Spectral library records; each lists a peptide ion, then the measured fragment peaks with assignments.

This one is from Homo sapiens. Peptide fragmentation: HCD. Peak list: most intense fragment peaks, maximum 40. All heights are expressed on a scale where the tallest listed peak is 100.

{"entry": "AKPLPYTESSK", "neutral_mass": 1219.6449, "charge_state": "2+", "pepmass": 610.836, "ms2": [[129.103,88,"y1-H2O"],[155.118,3],[167.056,2],[169.098,2],[183.114,2,"b2-NH3"],[183.150,31,"internal PL-CO"],[186.125,20],[200.141,18,"b2"],[211.145,20,"internal PL"],[214.120,7],[235.119,2],[239.096,9],[285.010,6],[299.063,9],[321.177,4,"y3"],[327.205,2],[355.071,37],[362.173,2,"internal PYT"],[367.234,10],[373.081,2],[393.252,2,"b4-NH3"],[406.198,19,"y7 2+"],[415.038,2],[450.221,2,"y4"],[491.218,2,"internal PYTE"],[496.732,2],[511.268,12,"y9 2+"],[551.268,6,"y5"],[575.317,4,"y10 2+"],[592.263,2],[600.836,2],[714.334,4,"y6"],[793.373,5,"y7-H2O"],[811.386,100,"y7"],[895.341,8],[924.469,8,"y8"],[1003.512,2,"y9-H2O"],[1008.425,21],[1021.524,86,"y9"],[1117.470,2]]}
Estimated confidence: 0.99